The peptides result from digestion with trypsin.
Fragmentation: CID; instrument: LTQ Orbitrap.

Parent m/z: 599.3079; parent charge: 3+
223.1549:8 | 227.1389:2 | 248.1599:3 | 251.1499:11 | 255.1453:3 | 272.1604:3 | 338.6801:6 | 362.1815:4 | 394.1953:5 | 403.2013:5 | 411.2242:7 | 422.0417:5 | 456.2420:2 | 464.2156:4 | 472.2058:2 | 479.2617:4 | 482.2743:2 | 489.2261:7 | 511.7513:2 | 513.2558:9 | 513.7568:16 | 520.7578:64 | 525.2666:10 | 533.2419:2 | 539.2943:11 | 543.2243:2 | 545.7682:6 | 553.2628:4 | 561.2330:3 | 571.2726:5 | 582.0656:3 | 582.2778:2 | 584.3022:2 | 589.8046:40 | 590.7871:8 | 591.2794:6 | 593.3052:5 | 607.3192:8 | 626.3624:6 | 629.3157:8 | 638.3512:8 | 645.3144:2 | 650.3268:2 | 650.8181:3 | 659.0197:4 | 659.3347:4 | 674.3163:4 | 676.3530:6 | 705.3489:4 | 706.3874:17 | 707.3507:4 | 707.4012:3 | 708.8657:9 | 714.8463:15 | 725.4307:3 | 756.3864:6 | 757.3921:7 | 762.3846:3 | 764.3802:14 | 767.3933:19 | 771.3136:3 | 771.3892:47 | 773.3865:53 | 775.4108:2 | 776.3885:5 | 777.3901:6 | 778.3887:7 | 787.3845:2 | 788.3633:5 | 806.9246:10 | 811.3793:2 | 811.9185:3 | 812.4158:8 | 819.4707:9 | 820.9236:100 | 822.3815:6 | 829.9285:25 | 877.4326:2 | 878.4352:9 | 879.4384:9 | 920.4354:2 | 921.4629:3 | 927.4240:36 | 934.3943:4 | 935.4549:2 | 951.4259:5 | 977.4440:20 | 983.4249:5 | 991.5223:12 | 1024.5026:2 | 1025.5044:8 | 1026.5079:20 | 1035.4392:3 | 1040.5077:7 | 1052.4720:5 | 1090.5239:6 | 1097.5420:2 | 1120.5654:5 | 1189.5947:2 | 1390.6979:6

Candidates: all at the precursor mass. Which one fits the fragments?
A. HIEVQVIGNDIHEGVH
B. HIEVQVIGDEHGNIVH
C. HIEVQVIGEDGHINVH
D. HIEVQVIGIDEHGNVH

B: HIEVQVIGDEHGNIVH.

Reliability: almost certain, 99%
Interpreted peaks: 223.1549 (a2+); 251.1499 (b2+); 255.1453 (y2+); 338.6801 (y6++); 362.1815 (b3-H2O+); 394.1953 (y7-H2O++); 403.2013 (y7++); 456.2420 (internal EVQV); 479.2617 (b4+); 482.2743 (y4+); 489.2261 (y9++); 539.2943 (y5+); 545.7682 (y10++); 593.3052 (p-H2O+++); 607.3192 (b5+); 629.3157 (b11++); 650.3268 (y12-H2O++); 650.8181 (y12-NH3++); 659.3347 (y12++); 676.3530 (y6+); 706.3874 (b6+); 708.8657 (y13++); 714.8463 (b13++); 762.3846 (b14-H2O++); 764.3802 (y14-H2O++); 771.3892 (b14++); 773.3865 (y14++); 787.3845 (y7-H2O+); 788.3633 (y7-NH3+); 811.9185 (b15-H2O++); 812.4158 (b15-NH3++); 819.4707 (b7+); 820.9236 (b15++); 829.9285 (y15++); 977.4440 (y9+); 991.5223 (b9+); 1090.5239 (y10+); 1120.5654 (b10+); 1189.5947 (y11+)